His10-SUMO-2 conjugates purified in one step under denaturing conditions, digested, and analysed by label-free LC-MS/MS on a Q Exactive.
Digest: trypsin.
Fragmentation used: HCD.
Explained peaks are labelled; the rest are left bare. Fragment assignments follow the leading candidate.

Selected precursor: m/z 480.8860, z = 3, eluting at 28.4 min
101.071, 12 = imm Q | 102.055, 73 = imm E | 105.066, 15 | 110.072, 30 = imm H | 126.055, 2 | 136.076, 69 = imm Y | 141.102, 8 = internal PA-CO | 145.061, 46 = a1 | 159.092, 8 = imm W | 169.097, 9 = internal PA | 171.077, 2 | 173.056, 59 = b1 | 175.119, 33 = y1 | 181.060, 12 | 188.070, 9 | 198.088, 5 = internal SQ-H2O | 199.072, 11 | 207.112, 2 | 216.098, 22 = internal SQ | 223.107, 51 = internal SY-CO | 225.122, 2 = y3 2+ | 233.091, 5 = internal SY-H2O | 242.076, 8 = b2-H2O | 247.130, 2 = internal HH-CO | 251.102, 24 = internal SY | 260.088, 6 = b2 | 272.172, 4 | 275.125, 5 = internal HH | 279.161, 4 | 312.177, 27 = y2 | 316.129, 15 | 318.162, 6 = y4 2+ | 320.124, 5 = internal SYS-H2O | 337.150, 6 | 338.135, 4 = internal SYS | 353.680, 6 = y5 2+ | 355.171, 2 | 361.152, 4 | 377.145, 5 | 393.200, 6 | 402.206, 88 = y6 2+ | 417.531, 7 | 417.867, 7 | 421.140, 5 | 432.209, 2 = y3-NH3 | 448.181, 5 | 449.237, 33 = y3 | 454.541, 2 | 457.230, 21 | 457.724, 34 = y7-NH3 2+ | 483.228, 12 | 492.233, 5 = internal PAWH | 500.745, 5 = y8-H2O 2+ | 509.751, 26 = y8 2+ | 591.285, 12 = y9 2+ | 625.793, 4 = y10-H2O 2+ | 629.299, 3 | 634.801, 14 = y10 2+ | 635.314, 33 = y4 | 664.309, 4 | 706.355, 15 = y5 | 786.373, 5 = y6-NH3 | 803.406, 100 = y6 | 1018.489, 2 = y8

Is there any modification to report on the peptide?
Yes. To report: carbamylation on the N-terminus.

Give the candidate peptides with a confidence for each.
[+43.0058]-ESYSQPAWHHR (99%)

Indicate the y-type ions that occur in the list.
y1, y2, y3, y4, y5, y6, y8, y9 and y10.